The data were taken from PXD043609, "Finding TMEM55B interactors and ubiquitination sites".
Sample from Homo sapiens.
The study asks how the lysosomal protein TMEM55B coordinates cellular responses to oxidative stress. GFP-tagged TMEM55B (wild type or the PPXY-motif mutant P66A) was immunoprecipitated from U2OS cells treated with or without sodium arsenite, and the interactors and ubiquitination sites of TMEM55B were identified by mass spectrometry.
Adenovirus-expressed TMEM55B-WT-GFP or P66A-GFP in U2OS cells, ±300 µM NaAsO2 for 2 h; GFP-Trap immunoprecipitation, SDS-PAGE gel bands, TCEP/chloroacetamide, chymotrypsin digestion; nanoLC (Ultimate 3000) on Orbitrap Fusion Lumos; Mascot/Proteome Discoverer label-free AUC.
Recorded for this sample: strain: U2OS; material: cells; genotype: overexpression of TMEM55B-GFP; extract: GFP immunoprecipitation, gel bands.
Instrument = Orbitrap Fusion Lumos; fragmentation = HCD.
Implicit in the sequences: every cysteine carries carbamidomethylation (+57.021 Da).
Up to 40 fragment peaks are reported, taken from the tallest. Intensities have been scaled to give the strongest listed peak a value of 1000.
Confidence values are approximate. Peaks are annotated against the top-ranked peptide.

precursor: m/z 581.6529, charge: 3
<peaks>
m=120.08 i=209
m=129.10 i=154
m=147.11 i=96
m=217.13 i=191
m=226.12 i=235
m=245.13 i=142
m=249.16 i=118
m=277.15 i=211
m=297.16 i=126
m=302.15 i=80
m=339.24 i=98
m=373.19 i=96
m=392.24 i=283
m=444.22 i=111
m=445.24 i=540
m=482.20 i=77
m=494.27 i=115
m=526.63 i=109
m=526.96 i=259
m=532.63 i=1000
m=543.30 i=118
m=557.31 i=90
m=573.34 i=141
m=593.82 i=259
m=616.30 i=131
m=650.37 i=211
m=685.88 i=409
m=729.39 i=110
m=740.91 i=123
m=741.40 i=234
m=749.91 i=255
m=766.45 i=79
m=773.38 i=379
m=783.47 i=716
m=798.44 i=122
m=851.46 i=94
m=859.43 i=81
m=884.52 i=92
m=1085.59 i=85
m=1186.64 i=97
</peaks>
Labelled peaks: y1 (147.11) | y4 (445.24) | y5 (573.34) | y7 (783.47) | y7^2+ (392.24) | y8 (884.52) | y10 (1085.59) | y10^2+ (543.30) | y11 (1186.64) | y11^2+ (593.82) | y12^2+ (650.37) | y13^2+ (685.88) | y14^2+ (749.91) | y15^2+ (798.44) | y15^3+ (532.63) | b2 (245.13) | b3 (373.19) | b4 (444.22) | b5 (557.31) | b8 (859.43) | y1-18 (129.10) | y7-17 (766.45) | y14-18^2+ (740.91) | y14-17^2+ (741.40) | a2 (217.13) | int(PQ) (226.12) | int(PQA) (297.16) | int(PLK) (339.24) | Imm-F (120.08)
Possible peptides:
#1 FPQALTSNTPLKPSNK (confidence 0.99)
Chemical formula: C78H127N21O24
Monoisotopic mass: 1741.9363 Da
Precursor mass error: +0.3 ppm
Intensity explained: 79%
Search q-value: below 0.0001
Species: Homo sapiens
Neutral mass: 1741.937 Da
Residues whose order the peaks leave open: S7-N8, P10-L11, P13-N15